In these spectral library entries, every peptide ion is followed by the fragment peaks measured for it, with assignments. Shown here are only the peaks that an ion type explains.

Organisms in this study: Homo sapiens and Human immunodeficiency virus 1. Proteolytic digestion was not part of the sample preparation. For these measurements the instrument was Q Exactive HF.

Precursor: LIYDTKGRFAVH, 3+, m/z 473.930
110.071/283 [immonium H]
136.076/161 [immonium Y]
156.077/760 [y1]
199.181/828 [a2]
227.176/133 [b2]
230.150/31 [internal TK]
251.102/35 [internal YD-CO]
255.145/62 [y2]
279.098/71 [internal YD]
686.373/220 [y6]
814.468/122 [y7]
897.506/38 [y8-H2O]
915.516/571 [y8]
1012.531/40 [y9-H2O]
1030.543/303 [y9]
1175.595/112 [y10-H2O]
1193.607/999 [y10]
1306.689/206 [y11]
How sure: confident, 99%